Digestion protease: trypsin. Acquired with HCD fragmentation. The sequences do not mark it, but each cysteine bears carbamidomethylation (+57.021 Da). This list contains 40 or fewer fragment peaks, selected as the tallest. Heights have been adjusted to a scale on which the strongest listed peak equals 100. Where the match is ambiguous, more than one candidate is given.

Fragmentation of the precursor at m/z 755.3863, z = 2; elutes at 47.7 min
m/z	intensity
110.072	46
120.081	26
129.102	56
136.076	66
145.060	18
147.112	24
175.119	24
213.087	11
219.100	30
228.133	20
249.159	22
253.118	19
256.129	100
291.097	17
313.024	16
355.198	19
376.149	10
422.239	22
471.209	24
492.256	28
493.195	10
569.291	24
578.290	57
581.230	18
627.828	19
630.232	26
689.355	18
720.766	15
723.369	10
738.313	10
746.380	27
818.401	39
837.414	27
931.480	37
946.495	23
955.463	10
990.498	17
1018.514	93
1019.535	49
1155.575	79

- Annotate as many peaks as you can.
  y1 (175.119), y6 (689.355), y7 (818.401), y8 (931.480), y9 (1018.514), y10 (1155.575), y10++ (578.290), y11++ (627.828), b2 (256.129), b3 (355.198), b4 (492.256), y10-H2O++ (569.291), a2 (228.133), parent-H2O++ (746.380), imm. H (110.072)

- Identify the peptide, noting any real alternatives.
  [+42.0106]-NVVHSLEASENIR - 99%

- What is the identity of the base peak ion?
  Ion: b2. m/z: 256.129. Corresponds to the first 2 residues (NV), charge 1+.

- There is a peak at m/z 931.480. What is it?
  It is y8 at m/z 931.480: the last 8 residues (LEASENIR), charge 1+.

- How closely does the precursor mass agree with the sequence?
  theoretical_mz=755.3864; error=-0.2 ppm.